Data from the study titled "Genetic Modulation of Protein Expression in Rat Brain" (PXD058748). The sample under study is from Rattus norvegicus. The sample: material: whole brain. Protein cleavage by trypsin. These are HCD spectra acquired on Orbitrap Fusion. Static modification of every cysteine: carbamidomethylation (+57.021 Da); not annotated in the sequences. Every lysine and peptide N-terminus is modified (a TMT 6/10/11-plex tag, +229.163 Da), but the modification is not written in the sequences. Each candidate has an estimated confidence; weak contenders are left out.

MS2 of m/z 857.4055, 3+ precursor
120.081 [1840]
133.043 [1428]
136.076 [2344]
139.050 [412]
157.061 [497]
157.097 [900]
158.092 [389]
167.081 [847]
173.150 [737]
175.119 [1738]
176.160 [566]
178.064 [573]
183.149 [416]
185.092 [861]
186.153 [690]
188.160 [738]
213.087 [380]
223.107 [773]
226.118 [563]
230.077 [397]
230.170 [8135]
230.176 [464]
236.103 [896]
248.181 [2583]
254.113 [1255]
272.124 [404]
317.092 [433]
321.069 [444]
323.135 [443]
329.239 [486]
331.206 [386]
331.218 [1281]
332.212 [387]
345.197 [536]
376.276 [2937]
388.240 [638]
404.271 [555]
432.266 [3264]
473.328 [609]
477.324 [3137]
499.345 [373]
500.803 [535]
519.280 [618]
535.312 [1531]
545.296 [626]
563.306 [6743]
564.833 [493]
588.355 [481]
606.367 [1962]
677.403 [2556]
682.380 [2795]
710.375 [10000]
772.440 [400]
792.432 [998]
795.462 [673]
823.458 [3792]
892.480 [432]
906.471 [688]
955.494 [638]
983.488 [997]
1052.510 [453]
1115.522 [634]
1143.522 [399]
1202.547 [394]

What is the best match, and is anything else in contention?
* TTMFICCSPSSYNDAETK, 99%

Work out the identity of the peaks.
710.375 b4 | 230.170 cleaved tag | 563.306 b3 | 823.458 b5 | 432.266 b2 | 477.324 y2 | 376.276 y1 | 682.380 a4 | 677.403 y4 | 136.076 imm(Y) | 606.367 y3 | 120.081 imm(F) | 535.312 a3 | 133.043 imm(C(cam)) | 331.218 b1 | 254.113 int SPS-18 | 792.432 y5 | 983.488 b6 | 157.097 int SP-28 | 185.092 int SP | 167.081 int SP-18 | 906.471 y6 | 795.462 a5 | 955.494 a6 | 1115.522 a7 | 545.296 b3-18 | 404.271 a2 | 588.355 y3-18 | 1052.510 y7-17 | 321.069 int CC | 272.124 int SPS | 1143.522 b7 | 230.077 int ND

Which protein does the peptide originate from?
Kinesin heavy chain isoform 5A (Kif5a, Q6QLM7), residues 298 to 315.

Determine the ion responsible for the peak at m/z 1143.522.
The ion at m/z 1143.522 is b7, corresponding to the first 7 residues (TTMFICC), charge 1+.